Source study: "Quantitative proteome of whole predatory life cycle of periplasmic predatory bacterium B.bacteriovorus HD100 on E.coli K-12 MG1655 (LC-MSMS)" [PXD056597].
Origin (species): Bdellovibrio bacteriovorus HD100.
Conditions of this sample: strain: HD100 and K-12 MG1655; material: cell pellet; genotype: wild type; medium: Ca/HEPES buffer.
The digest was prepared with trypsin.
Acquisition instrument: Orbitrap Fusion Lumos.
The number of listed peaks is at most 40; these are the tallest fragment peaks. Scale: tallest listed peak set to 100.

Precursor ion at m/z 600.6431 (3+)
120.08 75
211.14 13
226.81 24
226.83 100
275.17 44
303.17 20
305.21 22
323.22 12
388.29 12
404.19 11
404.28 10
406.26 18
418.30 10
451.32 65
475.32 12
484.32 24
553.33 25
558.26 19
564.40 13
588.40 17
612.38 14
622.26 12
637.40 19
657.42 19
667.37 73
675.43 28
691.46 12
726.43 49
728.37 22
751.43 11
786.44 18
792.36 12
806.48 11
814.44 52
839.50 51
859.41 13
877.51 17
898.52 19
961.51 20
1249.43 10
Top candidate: (+304.21)-GIISMAMGIAM(+15.99)GGDR
Chance of being right: 0.90
Modified residues: a TMTpro tag on the N-terminus and oxidation on M11
Elemental formula: C68[13C]7H131N19[15N]2O23S3
Theoretical neutral mass: 1798.9064 Da
Mass error: +0.6 ppm
Protein's organism: Bdellovibrio bacteriovorus
Peak labels:
| m/z | ion |
|---|---|
| 305.21 | intact tag |
| 404.19 | y4 |
| 475.32 | b2 |
| 558.26 | y6-64 |
| 588.40 | b3 |
| 622.26 | y6 |
| 657.42 | b4-18 |
| 675.43 | b4 |
| 728.37 | y8-64 |
| 792.36 | y8 |
| 806.48 | b5 |
| 859.41 | y9-64 |
| 877.51 | b6 |
Probably co-isolated: (+304.21)-TFNFFINQPLVR (3+, m/z 600.68): y4 484.32, b2 553.33, y5 612.38, b3 667.37, y6 726.43, b4 814.44, y7 839.50, b5 961.51